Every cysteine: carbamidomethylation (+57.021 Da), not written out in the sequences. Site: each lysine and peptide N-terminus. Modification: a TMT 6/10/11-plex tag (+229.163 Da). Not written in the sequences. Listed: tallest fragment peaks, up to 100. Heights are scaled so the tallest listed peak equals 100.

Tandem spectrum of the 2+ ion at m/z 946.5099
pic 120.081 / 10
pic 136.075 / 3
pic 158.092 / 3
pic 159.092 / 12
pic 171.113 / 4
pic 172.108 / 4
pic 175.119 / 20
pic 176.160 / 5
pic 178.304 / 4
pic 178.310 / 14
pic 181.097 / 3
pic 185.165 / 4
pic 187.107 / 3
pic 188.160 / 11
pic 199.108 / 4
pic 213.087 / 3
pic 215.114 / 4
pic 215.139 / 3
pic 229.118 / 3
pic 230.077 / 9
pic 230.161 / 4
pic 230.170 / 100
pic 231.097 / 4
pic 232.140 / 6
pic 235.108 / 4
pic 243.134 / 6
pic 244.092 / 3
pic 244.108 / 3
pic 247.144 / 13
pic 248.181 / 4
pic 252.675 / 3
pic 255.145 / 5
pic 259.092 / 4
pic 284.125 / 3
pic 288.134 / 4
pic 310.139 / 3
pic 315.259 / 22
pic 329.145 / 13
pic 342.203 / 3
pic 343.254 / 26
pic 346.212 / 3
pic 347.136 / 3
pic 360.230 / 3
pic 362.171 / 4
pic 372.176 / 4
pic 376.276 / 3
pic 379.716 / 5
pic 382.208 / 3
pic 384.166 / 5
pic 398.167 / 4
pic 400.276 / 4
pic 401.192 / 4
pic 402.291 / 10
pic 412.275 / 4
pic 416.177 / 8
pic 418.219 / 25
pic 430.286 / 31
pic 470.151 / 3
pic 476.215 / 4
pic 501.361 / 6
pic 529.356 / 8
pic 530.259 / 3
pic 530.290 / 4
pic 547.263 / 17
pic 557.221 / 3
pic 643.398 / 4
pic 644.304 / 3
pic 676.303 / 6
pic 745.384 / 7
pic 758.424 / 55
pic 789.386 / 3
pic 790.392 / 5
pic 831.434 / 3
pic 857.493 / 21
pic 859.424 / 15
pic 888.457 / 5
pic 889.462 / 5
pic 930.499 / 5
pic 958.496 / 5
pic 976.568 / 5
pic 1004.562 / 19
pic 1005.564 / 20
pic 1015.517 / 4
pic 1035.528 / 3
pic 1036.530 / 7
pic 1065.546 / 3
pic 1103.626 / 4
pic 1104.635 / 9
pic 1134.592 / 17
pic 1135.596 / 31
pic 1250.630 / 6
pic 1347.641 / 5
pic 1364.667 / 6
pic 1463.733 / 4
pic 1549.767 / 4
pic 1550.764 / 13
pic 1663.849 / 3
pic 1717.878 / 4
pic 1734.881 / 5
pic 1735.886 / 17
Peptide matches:
* LSVNDVFVIEEWGR [0.99]
Elemental formula: C84[13C]4H135N20[15N]O25
Theoretical neutral mass: 1891.0043 Da
Precursor mass error: +0.5 ppm
Explained intensity: 66%
Bond coverage: 13 of 13
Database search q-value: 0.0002
Protein's organism: Mus musculus
Observed mass: 1891.005 Da
Peptide ends: one end was not made by the enzyme
Order not fixed by the main ion series: none
Identified fragments:
120.081 imm F
158.092 y1-NH3
159.092 imm W
175.119 y1
187.107 internal SV
215.114 y2-NH3
215.139 internal IE-CO
230.077 internal ND
230.170 whole tag
231.097 internal EE-CO
232.140 y2
243.134 internal IE
244.108 internal WG
247.144 internal VF
259.092 internal EE
315.259 a1
329.145 internal VND
342.203 internal VIE
343.254 b1
346.212 internal VFV
360.230 internal FVI
362.171 internal DVF
372.176 internal IEE
401.192 y3-NH3
402.291 a2
412.275 b2-H2O
416.177 internal SVND
418.219 y3
430.286 b2
476.215 internal NDVF
501.361 a3
529.356 b3
547.263 y4
643.398 b4
676.303 y5
758.424 b5
789.386 y6
857.493 b6
888.457 y7
889.462 y7 M+1
976.568 a7
1004.562 b7
1005.564 b7 M+1
1035.528 y8
1103.626 b8
1134.592 y9
1549.767 y13

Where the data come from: The biological source of the sample is Mus musculus. Sample conditions: material: jejunal tissue. Proteins were digested with trypsin. Acquired on Orbitrap Fusion Lumos with HCD.